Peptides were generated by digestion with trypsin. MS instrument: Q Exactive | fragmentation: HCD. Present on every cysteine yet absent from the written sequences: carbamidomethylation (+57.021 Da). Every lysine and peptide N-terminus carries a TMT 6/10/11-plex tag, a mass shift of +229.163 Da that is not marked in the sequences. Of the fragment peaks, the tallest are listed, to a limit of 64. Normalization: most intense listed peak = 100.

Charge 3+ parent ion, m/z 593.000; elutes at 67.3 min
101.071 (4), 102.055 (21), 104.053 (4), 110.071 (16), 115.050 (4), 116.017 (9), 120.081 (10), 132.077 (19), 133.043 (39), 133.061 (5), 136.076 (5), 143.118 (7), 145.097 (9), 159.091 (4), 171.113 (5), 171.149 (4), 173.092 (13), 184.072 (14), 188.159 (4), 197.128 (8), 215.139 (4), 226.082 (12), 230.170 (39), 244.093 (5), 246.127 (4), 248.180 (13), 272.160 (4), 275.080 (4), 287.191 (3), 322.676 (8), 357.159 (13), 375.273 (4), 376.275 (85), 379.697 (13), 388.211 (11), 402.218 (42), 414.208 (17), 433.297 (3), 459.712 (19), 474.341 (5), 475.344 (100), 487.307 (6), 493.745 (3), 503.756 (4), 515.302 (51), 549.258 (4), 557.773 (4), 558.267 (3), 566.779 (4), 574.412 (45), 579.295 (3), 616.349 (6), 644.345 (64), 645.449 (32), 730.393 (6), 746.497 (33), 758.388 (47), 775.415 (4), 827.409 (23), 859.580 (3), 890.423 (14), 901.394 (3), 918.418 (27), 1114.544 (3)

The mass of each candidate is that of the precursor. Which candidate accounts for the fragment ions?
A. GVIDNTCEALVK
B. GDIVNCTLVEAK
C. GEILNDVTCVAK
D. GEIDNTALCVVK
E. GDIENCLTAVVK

Candidate E. Match counts for b and y ions: 3 for A, 4 for B, 2 for C, 6 for D and 12 for E.

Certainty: 99%
Labelled peaks: 102.055 (imm E), 133.043 (imm C(cam)), 143.118 (internal AV-CO), 145.097 (internal TA-CO), 171.113 (internal AV), 173.092 (internal TA), 197.128 (internal LT-H2O), 215.139 (internal LT), 226.082 (internal EN-H2O), 230.170 (whole tag), 244.093 (internal EN), 272.160 (internal TAV), 275.080 (internal NC), 287.191 (b(1)), 376.275 (y(1)), 402.218 (b(2)), 475.344 (y(2)), 487.307 (a(3)), 515.302 (b(3)), 574.412 (y(3)), 616.349 (a(4)), 644.345 (b(4)), 645.449 (y(4)), 730.393 (a(5)), 746.497 (y(5)), 758.388 (b(5)), 859.580 (y(6)), 890.423 (a(6)), 901.394 (b(6)-NH3), 918.418 (b(6)), 1114.544 (b(8)-H2O)